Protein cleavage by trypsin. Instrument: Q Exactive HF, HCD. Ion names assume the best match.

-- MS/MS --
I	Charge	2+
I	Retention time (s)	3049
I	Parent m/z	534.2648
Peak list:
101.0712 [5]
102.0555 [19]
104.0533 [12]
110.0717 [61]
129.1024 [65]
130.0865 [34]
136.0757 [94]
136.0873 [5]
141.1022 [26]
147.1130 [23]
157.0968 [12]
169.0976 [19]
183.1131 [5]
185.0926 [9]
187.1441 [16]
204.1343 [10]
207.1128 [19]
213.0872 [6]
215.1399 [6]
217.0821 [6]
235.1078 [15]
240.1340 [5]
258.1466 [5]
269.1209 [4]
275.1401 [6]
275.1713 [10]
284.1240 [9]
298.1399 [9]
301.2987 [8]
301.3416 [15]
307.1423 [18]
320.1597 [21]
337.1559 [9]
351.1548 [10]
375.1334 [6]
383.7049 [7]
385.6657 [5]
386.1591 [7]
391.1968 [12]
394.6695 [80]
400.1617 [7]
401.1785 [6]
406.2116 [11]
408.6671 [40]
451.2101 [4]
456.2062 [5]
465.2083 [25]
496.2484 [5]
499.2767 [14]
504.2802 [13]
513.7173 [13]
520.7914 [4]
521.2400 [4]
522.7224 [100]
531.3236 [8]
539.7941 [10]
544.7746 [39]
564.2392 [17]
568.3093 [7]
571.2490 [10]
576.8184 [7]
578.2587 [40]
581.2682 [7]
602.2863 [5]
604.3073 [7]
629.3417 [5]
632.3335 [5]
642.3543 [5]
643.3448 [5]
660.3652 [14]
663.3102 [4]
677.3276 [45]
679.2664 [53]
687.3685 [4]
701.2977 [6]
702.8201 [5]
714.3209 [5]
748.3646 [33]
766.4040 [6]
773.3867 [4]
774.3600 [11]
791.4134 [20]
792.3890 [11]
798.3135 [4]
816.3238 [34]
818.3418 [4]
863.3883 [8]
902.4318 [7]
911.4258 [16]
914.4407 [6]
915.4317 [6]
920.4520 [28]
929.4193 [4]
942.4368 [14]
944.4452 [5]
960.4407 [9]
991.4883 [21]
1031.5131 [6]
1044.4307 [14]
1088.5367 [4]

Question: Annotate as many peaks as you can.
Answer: 129.1024 (a2), 130.0865 (y1-NH3), 136.0757 (imm Y), 147.1130 (y1), 157.0968 (b2), 204.1343 (y2), 307.1423 (y3), 320.1597 (b3), 375.1334 (internal GDVC), 391.1968 (b4), 406.2116 (y4), 521.2400 (y5), 578.2587 (y6), 677.3276 (y7), 748.3646 (y8), 911.4258 (y9)

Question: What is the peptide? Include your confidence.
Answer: GVYAVGDVCGK, probability 0.99
Probable co-eluting peptide: DERYDHLDPAEMERVEK, charge 4, m/z 533.75; its peaks: 401.1785 (b3), 531.3236 (y4), 564.2392 (b4), 660.3652 (y5), 679.2664 (b5), 816.3238 (b6), 920.4520 (y7), 991.4883 (y8), 1044.4307 (b8), 1088.5367 (y9)